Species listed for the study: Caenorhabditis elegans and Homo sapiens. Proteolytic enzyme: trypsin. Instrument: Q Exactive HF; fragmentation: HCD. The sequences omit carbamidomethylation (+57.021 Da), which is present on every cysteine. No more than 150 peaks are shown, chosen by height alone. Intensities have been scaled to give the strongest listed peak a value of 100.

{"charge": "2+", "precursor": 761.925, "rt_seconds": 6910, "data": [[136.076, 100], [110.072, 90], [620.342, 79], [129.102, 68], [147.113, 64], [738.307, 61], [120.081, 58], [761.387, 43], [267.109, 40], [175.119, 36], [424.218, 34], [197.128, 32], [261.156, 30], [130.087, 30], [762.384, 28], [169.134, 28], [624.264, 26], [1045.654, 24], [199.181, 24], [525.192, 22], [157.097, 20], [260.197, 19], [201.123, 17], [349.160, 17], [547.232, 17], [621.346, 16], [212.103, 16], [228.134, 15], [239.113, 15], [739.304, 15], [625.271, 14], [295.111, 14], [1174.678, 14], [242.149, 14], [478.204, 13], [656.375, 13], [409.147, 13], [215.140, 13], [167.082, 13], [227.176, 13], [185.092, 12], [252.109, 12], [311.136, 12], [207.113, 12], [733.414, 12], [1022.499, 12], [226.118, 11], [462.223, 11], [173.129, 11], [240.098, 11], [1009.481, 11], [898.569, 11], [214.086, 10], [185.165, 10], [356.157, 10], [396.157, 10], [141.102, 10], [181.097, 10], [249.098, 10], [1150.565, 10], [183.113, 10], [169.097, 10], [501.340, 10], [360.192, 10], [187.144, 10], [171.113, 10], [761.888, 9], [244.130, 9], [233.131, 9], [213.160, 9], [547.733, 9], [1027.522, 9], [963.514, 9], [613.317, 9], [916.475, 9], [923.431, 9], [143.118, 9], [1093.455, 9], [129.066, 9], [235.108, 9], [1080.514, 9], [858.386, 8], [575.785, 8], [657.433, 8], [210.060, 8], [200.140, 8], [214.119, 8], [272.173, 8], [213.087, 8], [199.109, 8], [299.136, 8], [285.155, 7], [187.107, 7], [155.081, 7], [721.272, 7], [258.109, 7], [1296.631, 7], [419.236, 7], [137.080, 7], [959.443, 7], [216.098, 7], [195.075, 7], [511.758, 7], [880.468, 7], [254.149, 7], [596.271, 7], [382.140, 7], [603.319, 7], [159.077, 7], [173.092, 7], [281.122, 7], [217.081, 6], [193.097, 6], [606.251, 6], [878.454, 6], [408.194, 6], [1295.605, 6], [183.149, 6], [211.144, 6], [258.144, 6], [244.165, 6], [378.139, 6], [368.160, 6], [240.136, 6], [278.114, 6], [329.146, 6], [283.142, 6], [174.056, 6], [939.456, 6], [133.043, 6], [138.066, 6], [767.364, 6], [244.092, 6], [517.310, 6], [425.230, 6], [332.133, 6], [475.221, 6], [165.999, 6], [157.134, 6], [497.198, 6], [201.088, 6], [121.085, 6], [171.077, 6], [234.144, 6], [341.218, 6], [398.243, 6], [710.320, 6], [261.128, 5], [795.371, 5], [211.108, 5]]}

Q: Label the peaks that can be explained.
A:
147.113: y1+ +K
260.197: y2+ +I
501.340: y4+ +QL
657.433: y6+ +GV
898.569: y9+ +GLA
1174.678: y11+ +EF
656.375: y12++ +H
212.103: b2+ +PN
349.160: b3+ +H
478.204: b4+ +E
795.371: b7+ +FGL
923.431: b9+ +AG
462.223: b9++
1022.499: b10+ +V
511.758: b10++
1150.565: b11+ +Q
575.785: b11++
129.102: y1-H2O+
130.087: y1-NH3+
195.075: b2-NH3+
332.133: b3-NH3+
228.134: internal AGV
242.149: internal GLA
285.155: internal GVQ
341.218: internal VQL
398.243: internal GVQL
110.072: H immonium
120.081: F immonium
121.085: F immonium 13C

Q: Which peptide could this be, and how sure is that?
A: PNHEFGLAGVQLIK (very strong, 99%)